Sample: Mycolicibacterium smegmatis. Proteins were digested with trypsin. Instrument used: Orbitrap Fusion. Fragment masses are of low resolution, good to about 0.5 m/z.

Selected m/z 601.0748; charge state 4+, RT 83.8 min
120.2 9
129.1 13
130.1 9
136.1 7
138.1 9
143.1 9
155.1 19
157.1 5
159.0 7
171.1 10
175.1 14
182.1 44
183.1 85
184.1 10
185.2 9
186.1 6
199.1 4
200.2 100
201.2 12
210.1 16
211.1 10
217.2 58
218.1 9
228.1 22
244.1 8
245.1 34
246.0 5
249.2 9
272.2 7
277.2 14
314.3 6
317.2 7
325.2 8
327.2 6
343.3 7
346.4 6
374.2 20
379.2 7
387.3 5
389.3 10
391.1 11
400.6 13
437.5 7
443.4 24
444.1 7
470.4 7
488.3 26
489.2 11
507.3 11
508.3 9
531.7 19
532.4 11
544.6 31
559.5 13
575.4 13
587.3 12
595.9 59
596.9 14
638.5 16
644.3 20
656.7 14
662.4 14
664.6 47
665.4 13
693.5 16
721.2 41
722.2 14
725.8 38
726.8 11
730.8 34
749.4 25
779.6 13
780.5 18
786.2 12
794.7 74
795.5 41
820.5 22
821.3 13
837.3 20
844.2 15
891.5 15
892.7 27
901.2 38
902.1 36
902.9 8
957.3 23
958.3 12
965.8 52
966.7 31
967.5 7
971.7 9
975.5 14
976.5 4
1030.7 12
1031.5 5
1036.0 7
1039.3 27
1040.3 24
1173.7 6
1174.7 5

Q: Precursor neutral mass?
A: With 1.00728 as the proton mass, (m/z − 1.00728) × 4 = 2400.270 Da.

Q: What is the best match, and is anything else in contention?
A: QVPFENVFLHGLIRDEFGRK
Confidence in the match: 0.99

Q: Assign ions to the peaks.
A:
507.3  y4
595.9  y10++
664.6  y11++
443.4  y11+++
721.2  y12++
794.7  y13++
844.2  y14++
901.2  y15++
965.8  y16++
644.3  y16+++
1039.3  y17++
725.8  y18+++
228.1  b2
325.2  b3
129.1  y1-H2O
343.3  y3-NH3
1173.7  y10-NH3
210.1  b2-H2O
200.2  a2
120.2  immonium F
1174.7  y10-NH3 isotope

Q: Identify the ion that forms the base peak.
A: Peak at m/z 200.2, assigned a2: the first 2 residues (QV), charge 1+, minus CO.

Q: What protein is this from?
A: Valine--tRNA ligase (valS, I7G5N8), residues 521 to 540.